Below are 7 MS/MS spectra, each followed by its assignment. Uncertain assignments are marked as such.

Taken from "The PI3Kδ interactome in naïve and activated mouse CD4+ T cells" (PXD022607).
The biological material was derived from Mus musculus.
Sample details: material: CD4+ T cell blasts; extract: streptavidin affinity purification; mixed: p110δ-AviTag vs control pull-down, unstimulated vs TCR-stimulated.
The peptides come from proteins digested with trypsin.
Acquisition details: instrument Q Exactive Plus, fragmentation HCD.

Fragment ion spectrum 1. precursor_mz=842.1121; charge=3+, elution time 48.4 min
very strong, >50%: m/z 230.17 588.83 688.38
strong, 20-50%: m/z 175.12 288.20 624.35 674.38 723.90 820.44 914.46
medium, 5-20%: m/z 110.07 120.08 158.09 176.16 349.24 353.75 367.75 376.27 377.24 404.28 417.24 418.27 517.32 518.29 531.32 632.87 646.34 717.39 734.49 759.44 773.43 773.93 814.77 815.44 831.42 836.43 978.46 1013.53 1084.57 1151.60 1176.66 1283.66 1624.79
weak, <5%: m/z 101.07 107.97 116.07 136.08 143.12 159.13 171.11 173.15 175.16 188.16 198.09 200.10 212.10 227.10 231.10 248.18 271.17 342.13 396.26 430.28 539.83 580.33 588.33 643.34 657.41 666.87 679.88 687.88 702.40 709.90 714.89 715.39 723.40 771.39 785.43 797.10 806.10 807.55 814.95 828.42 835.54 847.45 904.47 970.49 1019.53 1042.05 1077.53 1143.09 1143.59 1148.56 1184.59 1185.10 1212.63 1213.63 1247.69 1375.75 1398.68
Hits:
#1 [+229.1629]-FK[+229.1629]TPEDAQAVM[+15.9949]NAQTEIR selected as M+1	firm
Elemental formula: C103[13C]8H181N27[15N]2O35S
Monoisotopic mass: 2522.3205 Da
Share of listed intensity explained: 73%
Cleavages seen: 16 of 17
Precursor neutral mass: 2523.314 Da (M+1 peak)
What each peak is: 101.07 is imm. Q | 120.08 is imm. F | 143.12 is internal-AV-CO | 158.09 is y_1-NH3 | 171.11 is internal-AV | 175.12 is y_1 | 200.10 is internal-AQ | 227.10 is internal-PE | 230.17 is cleaved tag | 231.10 is internal-TE | 271.17 is y_2-NH3 | 288.20 is y_2 | 342.13 is internal-PED | 349.24 is a_1 | 367.75 is b_2 2+ | 377.24 is b_1 | 417.24 is y_3 | 418.27 is b_3 2+ | 518.29 is y_4 | 531.32 is b_5 2+ | 588.83 is b_6 2+ | 624.35 is b_7 2+ | 646.34 is y_5 | 688.38 is b_8 2+ | 714.89 is b_9-H2O 2+ | 715.39 is b_9-NH3 2+ | 717.39 is y_6 | 723.90 is b_9 2+ | 734.49 is b_2 | 773.43 is b_10 2+ | 773.93 is b_10 2+ isotope | 807.55 is a_3 | 820.44 is precursor-CH4SO 3+ | 831.42 is y_7 | 835.54 is b_3 | 914.46 is y_8-CH4SO | 978.46 is y_8 | 1013.53 is y_9-CH4SO | 1077.53 is y_9 | 1084.57 is y_10-CH4SO | 1148.56 is y_10 | 1176.66 is b_6 | 1212.63 is y_11-CH4SO | 1213.63 is y_11-CH4SO isotope | 1247.69 is b_7 | 1283.66 is y_12-CH4SO | 1375.75 is b_8 | 1624.79 is y_15-CH4SO

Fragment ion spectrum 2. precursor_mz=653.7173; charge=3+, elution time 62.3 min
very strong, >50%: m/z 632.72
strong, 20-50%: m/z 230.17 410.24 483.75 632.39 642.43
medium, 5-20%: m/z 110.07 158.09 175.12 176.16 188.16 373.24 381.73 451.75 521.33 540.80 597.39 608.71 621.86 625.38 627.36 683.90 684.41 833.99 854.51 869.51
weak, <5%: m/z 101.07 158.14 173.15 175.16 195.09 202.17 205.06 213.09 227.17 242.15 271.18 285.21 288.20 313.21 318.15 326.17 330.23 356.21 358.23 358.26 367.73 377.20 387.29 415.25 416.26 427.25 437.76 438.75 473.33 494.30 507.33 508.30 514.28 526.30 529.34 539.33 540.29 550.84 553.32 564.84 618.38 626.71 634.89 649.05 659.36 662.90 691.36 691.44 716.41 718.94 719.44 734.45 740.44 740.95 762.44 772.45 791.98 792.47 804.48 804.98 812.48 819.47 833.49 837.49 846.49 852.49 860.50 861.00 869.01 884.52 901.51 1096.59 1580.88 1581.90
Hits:
#1 [+229.1629]-M[+15.9949]NSIK[+229.1629]PD[+57.0215]LIQLR	speculative
Precursor neutral mass: 1958.130 Da
What each peak is: 101.07 is imm. Q | 158.09 is y_1-NH3 | 175.12 is y_1 | 230.17 is cleaved tag | 271.18 is y_2-NH3 | 288.20 is y_2 | 313.21 is y_5-NH3 2+ | 377.20 is b_1 | 416.26 is y_3 | 427.25 is b_2-CH4SO | 514.28 is b_3-CH4SO | 529.34 is y_4 | 627.36 is b_4-CH4SO | 632.39 is precursor-CH4SO 3+ | 632.72 is precursor-CH4SO 3+ isotope | 634.89 is y_8 2+ | 642.43 is y_5 | 659.36 is b_7 2+ | 691.36 is b_4 | 691.44 is y_9 2+ | 772.45 is b_9 2+ | 791.98 is y_11 2+

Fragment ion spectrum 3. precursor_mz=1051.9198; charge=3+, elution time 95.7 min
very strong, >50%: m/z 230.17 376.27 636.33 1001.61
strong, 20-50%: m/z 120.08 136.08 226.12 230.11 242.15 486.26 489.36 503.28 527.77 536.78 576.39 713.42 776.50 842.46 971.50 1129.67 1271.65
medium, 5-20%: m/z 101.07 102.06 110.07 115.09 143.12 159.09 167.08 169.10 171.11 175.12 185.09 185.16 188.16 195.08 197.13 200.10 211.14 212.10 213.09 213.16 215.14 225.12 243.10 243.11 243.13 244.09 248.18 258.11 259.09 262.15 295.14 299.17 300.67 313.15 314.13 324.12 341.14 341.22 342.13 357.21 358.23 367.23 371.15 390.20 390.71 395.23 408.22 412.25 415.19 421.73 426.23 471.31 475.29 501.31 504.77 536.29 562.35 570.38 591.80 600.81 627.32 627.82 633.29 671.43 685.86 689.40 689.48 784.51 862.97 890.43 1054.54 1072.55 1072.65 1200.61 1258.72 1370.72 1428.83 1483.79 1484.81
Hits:
#1 [+229.1629]-C[+57.0215]LPLEETQAVLQLGIEGAPQSLSIK[+229.1629] selected as M+1	firm
Elemental formula: C134[13C]8H240N32[15N]2O43S
Monoisotopic mass: 3151.7568 Da
Share of listed intensity explained: 49%
Cleavages seen: 20 of 24
Precursor neutral mass: 3152.738 Da (M+1 peak)
What each peak is: 101.07 is imm. Q | 102.06 is imm. E | 226.12 is internal-GAP | 230.17 is cleaved tag | 258.11 is internal-EGA | 295.14 is internal-PQS-H2O | 299.17 is internal-QAV | 313.15 is internal-PQS | 341.22 is internal-VLQ | 376.27 is y_1 | 390.20 is b_1 | 412.25 is internal-QAVL | 426.23 is internal-PQSL | 475.29 is a_2 | 489.36 is y_2 | 501.31 is y_7 2+ | 503.28 is b_2 | 576.39 is y_3 | 689.48 is y_4 | 713.42 is b_4 | 776.50 is y_5 | 842.46 is b_5 | 971.50 is b_6 | 1001.61 is y_7 | 1054.54 is b_7-H2O | 1072.55 is b_7 | 1072.65 is y_8 | 1129.67 is y_9 | 1200.61 is b_8 | 1258.72 is y_10 | 1271.65 is b_9 | 1370.72 is b_10 | 1428.83 is y_12 | 1483.79 is b_11 | 1484.81 is b_11 isotope

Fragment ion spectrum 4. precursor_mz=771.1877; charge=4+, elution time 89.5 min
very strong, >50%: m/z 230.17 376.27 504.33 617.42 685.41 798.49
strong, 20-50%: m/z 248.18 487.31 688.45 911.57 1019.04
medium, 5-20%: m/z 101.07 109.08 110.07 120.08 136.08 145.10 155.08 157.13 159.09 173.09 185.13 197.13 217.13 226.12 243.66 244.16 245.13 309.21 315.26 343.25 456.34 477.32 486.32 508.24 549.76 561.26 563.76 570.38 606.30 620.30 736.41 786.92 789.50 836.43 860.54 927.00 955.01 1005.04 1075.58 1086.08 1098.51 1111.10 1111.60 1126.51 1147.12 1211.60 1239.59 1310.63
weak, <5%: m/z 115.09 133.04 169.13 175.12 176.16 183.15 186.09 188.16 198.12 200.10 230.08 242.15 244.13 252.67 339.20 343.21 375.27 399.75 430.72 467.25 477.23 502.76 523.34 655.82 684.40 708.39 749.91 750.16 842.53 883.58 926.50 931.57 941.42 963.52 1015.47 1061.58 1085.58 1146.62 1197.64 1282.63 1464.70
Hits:
#1 [+229.1629]-LLNDLLPFC[+57.0215]RPGPEGQLAATALQK[+229.1629] selected as M+1	firm
Elemental formula: C133[13C]8H232N34[15N]2O38S
Monoisotopic mass: 3079.7258 Da
Share of listed intensity explained: 74%
Cleavages seen: 18 of 23
Precursor neutral mass: 3080.722 Da (M+1 peak)
What each peak is: 101.07 is imm. Q | 120.08 is imm. F | 133.04 is imm. C(cam) | 145.10 is internal-AT-CO | 155.08 is internal-PG | 157.13 is internal-LA-CO | 173.09 is internal-AT | 185.13 is internal-LA | 186.09 is internal-GQ | 217.13 is internal-PF-CO | 226.12 is internal-AAT-H2O | 230.08 is internal-ND | 230.17 is cleaved tag | 242.15 is internal-QL | 244.13 is internal-AAT | 244.16 is y_2-NH3 2+ | 245.13 is internal-PF | 252.67 is y_2 2+ | 309.21 is y_3 2+ | 315.26 is a_1 | 343.25 is b_1 | 376.27 is y_1 | 456.34 is b_2 | 486.32 is y_2-H2O | 487.31 is y_2-NH3 | 504.33 is y_2 | 561.26 is internal-PFC[+57.0215]R | 570.38 is b_3 | 617.42 is y_3 | 685.41 is b_4 | 688.45 is y_4 | 736.41 is b_10 2+ | 789.50 is y_5 | 798.49 is b_5 | 842.53 is y_6-H2O | 860.54 is y_6 | 883.58 is a_6 | 911.57 is b_6 | 926.50 is b_14 2+ | 927.00 is b_14 2+ isotope | 931.57 is y_7 | 955.01 is b_15 2+ | 963.52 is y_16 2+ | 1019.04 is b_16 2+ | 1075.58 is b_17 2+ | 1085.58 is y_18 2+ | 1086.08 is y_18 2+ isotope | 1111.10 is b_18 2+ | 1111.60 is b_18 2+ isotope | 1146.62 is b_19 2+ | 1147.12 is b_19 2+ isotope

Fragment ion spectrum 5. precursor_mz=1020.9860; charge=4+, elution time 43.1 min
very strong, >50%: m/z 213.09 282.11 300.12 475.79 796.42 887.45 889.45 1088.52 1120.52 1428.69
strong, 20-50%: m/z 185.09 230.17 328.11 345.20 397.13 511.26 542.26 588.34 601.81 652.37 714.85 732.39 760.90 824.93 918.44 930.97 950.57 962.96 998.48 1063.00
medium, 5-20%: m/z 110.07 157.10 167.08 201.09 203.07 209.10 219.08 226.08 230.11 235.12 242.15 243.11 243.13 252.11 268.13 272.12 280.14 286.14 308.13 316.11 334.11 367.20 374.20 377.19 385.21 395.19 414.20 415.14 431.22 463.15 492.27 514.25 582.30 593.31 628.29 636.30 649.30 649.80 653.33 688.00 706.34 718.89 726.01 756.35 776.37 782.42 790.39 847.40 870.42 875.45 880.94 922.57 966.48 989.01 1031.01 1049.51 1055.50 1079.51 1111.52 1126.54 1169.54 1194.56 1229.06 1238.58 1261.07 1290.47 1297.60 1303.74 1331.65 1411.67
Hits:
#1 [+229.1629]-DFTK[+229.1629]PQQC[+57.0215]GAGEM[+15.9949]AEDPDSIPSTQQPHAAHNQL selected as M+1	firm
Elemental formula: C166[13C]8H269N47[15N]2O60S2
Monoisotopic mass: 4078.9155 Da
Share of listed intensity explained: 79%
Cleavages seen: 23 of 32
Precursor neutral mass: 4079.915 Da (M+1 peak)
What each peak is: 110.07 is imm. H | 157.10 is internal-PS-CO | 167.08 is internal-PS-H2O | 185.09 is internal-PS | 201.09 is internal-AE | 203.07 is internal-DS | 209.10 is internal-HA | 213.09 is internal-DP | 219.08 is internal-M[+15.9949]A | 230.11 is internal-TQ | 230.17 is cleaved tag | 235.12 is internal-PH | 242.15 is y_2-H2O | 243.11 is internal-NQ | 243.13 is y_2-NH3 | 252.11 is internal-HN | 268.13 is internal-PST-H2O | 280.14 is internal-HAA | 282.11 is internal-PDS-H2O | 286.14 is internal-PST | 300.12 is internal-PDS | 316.11 is internal-AED | 328.11 is internal-DPD | 334.11 is internal-GEM[+15.9949] | 345.20 is b_1 | 374.20 is y_3 | 377.19 is internal-PHAA | 385.21 is internal-SIPS | 414.20 is internal-PSTQ | 415.14 is internal-DPDS | 463.15 is internal-M[+15.9949]AED | 475.79 is b_4 2+ | 492.27 is b_2 | 511.26 is y_4 | 514.25 is internal-PHAAH | 542.26 is internal-PSTQQ | 582.30 is y_5 | 588.34 is b_6 2+ | 593.31 is b_3 | 628.29 is internal-PHAAHN | 636.30 is y_6-NH3 | 652.37 is b_7 2+ | 653.33 is y_6 | 706.34 is y_13-NH3 2+ | 714.85 is y_13 2+ | 732.39 is b_8 2+ | 760.90 is b_9 2+ | 790.39 is y_7 | 796.42 is b_10 2+ | 824.93 is b_11 2+ | 870.42 is y_8-NH3 | 880.94 is b_12-NH3 2+ | 887.45 is y_8 | 889.45 is b_12 2+ | 922.57 is a_4 | 950.57 is b_4 | 962.96 is b_13 2+ | 998.48 is b_14 2+ | 1063.00 is b_15 2+ | 1111.52 is b_16-H2O 2+ | 1120.52 is b_16 2+ | 1126.54 is y_10-NH3 | 1261.07 is b_19-H2O 2+ | 1303.74 is b_7 | 1331.65 is y_12 | 1411.67 is y_13-NH3 | 1428.69 is y_13

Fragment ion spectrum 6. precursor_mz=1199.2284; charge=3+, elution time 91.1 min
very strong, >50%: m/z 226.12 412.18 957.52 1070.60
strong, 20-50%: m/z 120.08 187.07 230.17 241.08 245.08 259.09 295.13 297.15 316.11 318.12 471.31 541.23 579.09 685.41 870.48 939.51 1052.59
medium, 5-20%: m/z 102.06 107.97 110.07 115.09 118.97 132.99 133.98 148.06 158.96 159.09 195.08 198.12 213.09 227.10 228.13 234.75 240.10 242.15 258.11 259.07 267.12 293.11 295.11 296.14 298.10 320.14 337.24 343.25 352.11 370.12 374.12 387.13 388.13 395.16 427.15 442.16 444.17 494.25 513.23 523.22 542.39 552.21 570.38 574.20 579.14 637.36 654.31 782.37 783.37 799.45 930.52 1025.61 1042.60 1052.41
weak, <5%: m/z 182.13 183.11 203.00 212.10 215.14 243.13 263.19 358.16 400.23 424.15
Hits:
#1 [+229.1629]-LQVDNASLPQADEIQVIEEADEEEEQM[+15.9949]FE selected as M+2	good
Elemental formula: C149[13C]4H238N35[15N]O61S
Monoisotopic mass: 3592.6453 Da
Share of listed intensity explained: 53%
Cleavages seen: 11 of 28
Precursor neutral mass: 3594.663 Da (M+2 peak)
What each peak is: 102.06 is imm. E | 120.08 is imm. F | 148.06 is y_1 | 230.17 is cleaved tag | 295.13 is y_2 | 297.15 is internal-PQA | 298.10 is internal-ADE-H2O | 316.11 is internal-ADE | 343.25 is b_1 | 358.16 is internal-DEI | 370.12 is internal-EEE-H2O | 374.12 is internal-DEE | 388.13 is internal-EEE | 412.18 is internal-PQAD | 424.15 is y_3-H2O | 442.16 is y_3 | 444.17 is internal-QADE | 471.31 is b_2 | 541.23 is internal-PQADE | 542.39 is a_3 | 552.21 is y_4-H2O | 570.38 is b_3 | 654.31 is internal-PQADEI | 685.41 is b_4 | 799.45 is b_5 | 870.48 is b_6 | 939.51 is b_7-H2O | 957.52 is b_7 | 1052.59 is b_8-H2O | 1070.60 is b_8

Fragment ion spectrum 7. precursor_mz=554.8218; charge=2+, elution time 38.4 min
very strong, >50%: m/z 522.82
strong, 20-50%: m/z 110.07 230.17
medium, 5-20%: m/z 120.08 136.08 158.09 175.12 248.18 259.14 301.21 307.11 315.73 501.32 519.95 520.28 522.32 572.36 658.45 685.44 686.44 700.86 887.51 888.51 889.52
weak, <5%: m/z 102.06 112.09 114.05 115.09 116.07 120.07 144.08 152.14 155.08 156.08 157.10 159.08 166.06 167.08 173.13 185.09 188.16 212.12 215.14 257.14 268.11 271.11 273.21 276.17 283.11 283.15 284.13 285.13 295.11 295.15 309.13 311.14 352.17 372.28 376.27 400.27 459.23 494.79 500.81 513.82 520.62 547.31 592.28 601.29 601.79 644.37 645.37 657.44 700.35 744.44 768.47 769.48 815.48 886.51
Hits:
#1 [+229.1629]-AVTAIM[+15.9949]TR selected as M+1	firm
Elemental formula: C44[13C]4H87N12[15N]O14S
Monoisotopic mass: 1106.6321 Da
Share of listed intensity explained: 52%
Cleavages seen: 7 of 7
Precursor neutral mass: 1107.629 Da (M+1 peak)
What each peak is: 112.09 is imm. R-NH3 | 158.09 is y_1-NH3 | 175.12 is y_1 | 230.17 is cleaved tag | 259.14 is y_2-NH3 | 273.21 is a_1 | 276.17 is y_2 | 301.21 is b_1 | 372.28 is a_2 | 400.27 is b_2 | 501.32 is b_3 | 522.32 is precursor-CH4SO 2+ | 522.82 is precursor-CH4SO 2+ isotope | 572.36 is b_4 | 644.37 is y_6-CH4SO | 645.37 is y_6-CH4SO isotope | 657.44 is a_5 | 658.45 is a_5 isotope | 685.44 is b_5 | 686.44 is b_5 isotope | 768.47 is b_6-CH4SO | 769.48 is b_6-CH4SO isotope